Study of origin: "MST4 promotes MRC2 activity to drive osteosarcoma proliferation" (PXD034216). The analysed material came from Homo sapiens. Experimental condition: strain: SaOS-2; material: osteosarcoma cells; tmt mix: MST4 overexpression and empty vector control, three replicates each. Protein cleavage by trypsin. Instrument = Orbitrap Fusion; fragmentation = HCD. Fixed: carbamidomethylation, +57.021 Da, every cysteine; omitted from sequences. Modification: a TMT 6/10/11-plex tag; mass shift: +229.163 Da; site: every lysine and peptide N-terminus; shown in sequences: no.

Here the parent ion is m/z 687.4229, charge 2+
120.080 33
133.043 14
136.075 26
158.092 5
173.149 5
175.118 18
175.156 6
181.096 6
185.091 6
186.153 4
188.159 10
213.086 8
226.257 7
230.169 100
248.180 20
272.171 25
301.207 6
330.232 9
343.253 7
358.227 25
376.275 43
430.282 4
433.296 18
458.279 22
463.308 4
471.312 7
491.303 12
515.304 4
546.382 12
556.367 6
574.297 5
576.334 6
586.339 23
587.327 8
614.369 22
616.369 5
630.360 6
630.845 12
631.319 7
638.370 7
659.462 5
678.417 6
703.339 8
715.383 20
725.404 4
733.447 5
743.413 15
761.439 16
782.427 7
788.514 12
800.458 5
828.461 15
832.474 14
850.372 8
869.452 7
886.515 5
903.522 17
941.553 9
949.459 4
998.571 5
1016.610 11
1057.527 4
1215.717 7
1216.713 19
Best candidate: QIDELLGK, very strong
Modified residues: only the fixed ones; Precursor error: -1.4 ppm; Intensity explained: 42%; Neutral mass: 1372.831 Da; Order not shown by the fragments: none
Annotation:
120.080 33 ?
133.043 14 ?
136.075 26 ?
158.092 5 ?
173.149 5 ?
175.118 18 ?
175.156 6 ?
181.096 6 ?
185.091 6 ?
186.153 4 ?
188.159 10 ?
213.086 8 ?
226.257 7 ?
230.169 100 tag ion
248.180 20 ?
272.171 25 ?
301.207 6 ?
330.232 9 y4^2
343.253 7 ?
358.227 25 b1
376.275 43 y1
430.282 4 ?
433.296 18 y2
458.279 22 ?
463.308 4 ?
471.312 7 b2
491.303 12 ?
515.304 4 ?
546.382 12 y3
556.367 6 ?
574.297 5 ?
576.334 6 ?
586.339 23 b3
587.327 8 ?
614.369 22 ?
616.369 5 ?
630.360 6 ?
630.845 12 ?
631.319 7 ?
638.370 7 ?
659.462 5 y4
678.417 6 parent-H2O^2
703.339 8 ?
715.383 20 b4
725.404 4 ?
733.447 5 ?
743.413 15 ?
761.439 16 ?
782.427 7 ?
788.514 12 y5
800.458 5 ?
828.461 15 b5
832.474 14 ?
850.372 8 ?
869.452 7 ?
886.515 5 y6-NH3
903.522 17 y6
941.553 9 b6
949.459 4 ?
998.571 5 b7
1016.610 11 y7
1057.527 4 ?
1215.717 7 ?
1216.713 19 ?